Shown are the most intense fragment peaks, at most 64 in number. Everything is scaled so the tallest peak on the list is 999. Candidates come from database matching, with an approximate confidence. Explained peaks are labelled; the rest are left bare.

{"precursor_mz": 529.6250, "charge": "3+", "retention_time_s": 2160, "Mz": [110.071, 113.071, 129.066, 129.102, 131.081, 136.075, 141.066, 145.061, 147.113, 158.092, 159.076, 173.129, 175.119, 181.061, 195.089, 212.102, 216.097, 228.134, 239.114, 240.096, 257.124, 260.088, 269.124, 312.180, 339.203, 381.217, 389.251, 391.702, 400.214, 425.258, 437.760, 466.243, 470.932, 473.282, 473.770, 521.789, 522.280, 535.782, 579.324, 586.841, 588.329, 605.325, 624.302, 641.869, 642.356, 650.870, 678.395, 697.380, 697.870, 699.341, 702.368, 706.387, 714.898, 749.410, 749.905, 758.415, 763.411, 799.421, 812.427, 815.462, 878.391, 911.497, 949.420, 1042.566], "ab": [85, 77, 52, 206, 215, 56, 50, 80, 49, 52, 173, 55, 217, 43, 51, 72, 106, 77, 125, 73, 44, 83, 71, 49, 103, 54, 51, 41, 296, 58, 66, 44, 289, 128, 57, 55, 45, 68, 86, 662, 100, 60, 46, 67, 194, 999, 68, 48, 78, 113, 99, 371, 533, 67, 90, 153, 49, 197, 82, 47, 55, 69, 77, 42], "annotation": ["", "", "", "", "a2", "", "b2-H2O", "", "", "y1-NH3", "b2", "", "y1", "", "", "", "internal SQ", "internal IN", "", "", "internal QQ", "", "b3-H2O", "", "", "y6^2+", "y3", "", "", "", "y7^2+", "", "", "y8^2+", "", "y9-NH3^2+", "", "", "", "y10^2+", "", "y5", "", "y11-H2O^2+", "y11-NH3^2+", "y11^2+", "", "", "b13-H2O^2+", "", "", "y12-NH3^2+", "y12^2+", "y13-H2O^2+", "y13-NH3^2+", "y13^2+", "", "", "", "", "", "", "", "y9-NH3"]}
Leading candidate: ASQQINALRSEITR (confident)
Calculated monoisotopic mass: 1585.8536 Da
Precursor mass error: -0.3 ppm
Intensity explained: 59%
Bonds covered: 10 of 13
Neutral mass: 1585.853 Da

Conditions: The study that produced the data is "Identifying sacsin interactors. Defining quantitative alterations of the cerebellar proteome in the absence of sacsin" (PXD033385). The study covers Homo sapiens and Mus musculus. Conditions of this sample: strain: C57BL/6; material: cerebellum; genotype: Sacs knockout; extract: whole tissue lysate (8 M urea); method: Orbitrap Exploris 480. The enzyme used for digestion was trypsin. Peptides were fragmented with HCD.